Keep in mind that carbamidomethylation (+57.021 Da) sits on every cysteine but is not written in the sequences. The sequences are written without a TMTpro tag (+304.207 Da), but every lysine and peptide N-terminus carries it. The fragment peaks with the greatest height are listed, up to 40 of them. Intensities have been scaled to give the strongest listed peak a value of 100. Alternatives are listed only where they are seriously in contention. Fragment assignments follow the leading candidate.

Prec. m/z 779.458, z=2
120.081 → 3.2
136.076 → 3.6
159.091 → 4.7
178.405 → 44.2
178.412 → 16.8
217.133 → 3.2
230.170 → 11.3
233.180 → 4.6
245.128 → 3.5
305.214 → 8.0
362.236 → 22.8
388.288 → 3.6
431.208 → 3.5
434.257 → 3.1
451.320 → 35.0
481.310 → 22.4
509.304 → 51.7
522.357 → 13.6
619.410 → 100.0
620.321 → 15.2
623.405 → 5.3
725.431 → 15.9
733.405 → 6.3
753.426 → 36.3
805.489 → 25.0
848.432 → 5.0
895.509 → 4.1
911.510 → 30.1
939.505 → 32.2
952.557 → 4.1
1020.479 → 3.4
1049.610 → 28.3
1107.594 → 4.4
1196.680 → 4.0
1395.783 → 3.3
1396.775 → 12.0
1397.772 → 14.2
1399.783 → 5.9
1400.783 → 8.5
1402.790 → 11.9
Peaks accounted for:
- immonium F, 120.08
- immonium W, 159.09
- FP-CO internal, 217.13
- FP internal, 245.13
- intact tag, 305.21
- b1, 362.24
- PFW internal, 431.21
- y1, 451.32
- a2, 481.31
- b2, 509.30
- y2, 522.36
- y3, 619.41
- a4, 725.43
- b4, 753.43
- y4, 805.49
- a5, 911.51
- b5, 939.51
- y5, 952.56
- y6, 1049.61
- b7, 1107.59
- y7, 1196.68
ID: GFPFWPAK (confident)
Share of listed intensity explained: 71%
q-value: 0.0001
Protein: MYND-type zinc finger-containing chromatin reader ZMYND8 (ZMYND8, Q9ULU4)
Position in protein: 287-294
Order taken from the database: none

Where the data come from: The sample originates from Homo sapiens. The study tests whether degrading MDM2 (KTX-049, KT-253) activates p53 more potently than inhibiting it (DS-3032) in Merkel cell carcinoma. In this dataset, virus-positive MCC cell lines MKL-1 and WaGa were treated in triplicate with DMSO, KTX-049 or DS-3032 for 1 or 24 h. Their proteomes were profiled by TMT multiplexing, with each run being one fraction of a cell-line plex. Protein digestion was performed with trypsin. Fragmentation was carried out by HCD, with Orbitrap Fusion Lumos as the instrument.